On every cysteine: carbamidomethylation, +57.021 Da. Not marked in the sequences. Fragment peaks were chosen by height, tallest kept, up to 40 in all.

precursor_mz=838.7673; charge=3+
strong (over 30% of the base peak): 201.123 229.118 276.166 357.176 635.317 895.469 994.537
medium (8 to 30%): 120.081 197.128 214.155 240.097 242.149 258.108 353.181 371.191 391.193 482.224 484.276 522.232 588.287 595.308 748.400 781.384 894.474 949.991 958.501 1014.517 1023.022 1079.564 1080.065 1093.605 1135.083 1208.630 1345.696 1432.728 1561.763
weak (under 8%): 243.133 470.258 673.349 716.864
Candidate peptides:
1) VEQLEQLIESHDVVFLLMDTR: 0.99
Modifications: none | Elemental formula: C111H180N28O36S | Monoisotopic mass: 2513.2836 Da | Error: -1.4 ppm | Intensity explained: 94% | Backbone bonds with an ion: 17 of 20 | Source protein: Ubiquitin-like modifier-activating enzyme ATG7 (ATG7, O95352) | Organism: Homo sapiens | Precursor neutral mass: 2513.280 Da | Order not fixed by the main ion series: V1-E2, T20-R21
Matched peaks:
m/z 276.166: y2
m/z 391.193: y3
m/z 522.232: y4
m/z 635.317: y5
m/z 748.400: y6
m/z 895.469: y7
m/z 994.537: y8
m/z 1093.605: y9
m/z 1208.630: y10
m/z 1345.696: y11
m/z 673.349: y11(2+)
m/z 1432.728: y12
m/z 716.864: y12(2+)
m/z 1561.763: y13
m/z 781.384: y13(2+)
m/z 894.474: y15(2+)
m/z 958.501: y16(2+)
m/z 1023.022: y17(2+)
m/z 1079.564: y18(2+)
m/z 229.118: b2
m/z 357.176: b3
m/z 470.258: b4
m/z 949.991: y16-17(2+)
m/z 1135.083: y19-17(2+)
m/z 201.123: a2
m/z 214.155: int(QL-28)
m/z 240.097: int(EQ-18)
m/z 242.149: int(QL)
m/z 243.133: int(LE)
m/z 258.108: int(EQ)
m/z 353.181: int(EQL-18)
m/z 371.191: int(EQL)
m/z 484.276: int(LEQL)
m/z 120.081: Imm-F
m/z 1080.065: y18(2+) M+1

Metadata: The sample is from Homo sapiens. Fragmentation by HCD.